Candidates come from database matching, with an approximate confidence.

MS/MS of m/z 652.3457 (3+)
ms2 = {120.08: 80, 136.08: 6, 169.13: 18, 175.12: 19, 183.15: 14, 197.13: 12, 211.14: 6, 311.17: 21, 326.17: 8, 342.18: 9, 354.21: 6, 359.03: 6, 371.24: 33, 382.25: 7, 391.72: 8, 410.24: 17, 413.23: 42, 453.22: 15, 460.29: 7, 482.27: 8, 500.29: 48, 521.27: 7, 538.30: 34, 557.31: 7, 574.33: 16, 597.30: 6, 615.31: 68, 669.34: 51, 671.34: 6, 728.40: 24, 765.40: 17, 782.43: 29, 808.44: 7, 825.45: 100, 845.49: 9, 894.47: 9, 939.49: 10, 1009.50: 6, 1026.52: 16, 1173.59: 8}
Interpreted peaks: y7 (825.45); Imm-F (120.08); y5 (615.31); b6 (669.34); y4 (500.29); y7 2+ (413.23); b5 (538.30); y3 (371.24); b7 (782.43); y6 (728.40); b3 (311.17); y1 (175.12); a2 (169.13); b4 (410.24); b7-NH3 (765.40); y9 (1026.52); PL-CO internal (183.15); b2 (197.13); y8 (939.49); NVQ internal (342.18); y4-H2O (482.27); PLD internal (326.17); y10 (1173.59); b5-NH3 (521.27); a4 (382.25); y5-H2O (597.30); PL internal (211.14); y9-NH3 (1009.50); y3-NH3 (354.21)
Match: PVNVQMLFSNPLDEPVR - 0.99
Error: +8.7 ppm
Share of listed intensity explained: 88%
Bonds covered: 14 of 16
Protein match: Protein-glutamine gamma-glutamyltransferase E (TGM3, Q08188)
Position in protein: 610-626
Order not shown by the fragments: P1-V2, P15-V16

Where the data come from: This sample is of Homo sapiens origin. Enzymatic digestion was performed using trypsin. Dissociation method: HCD.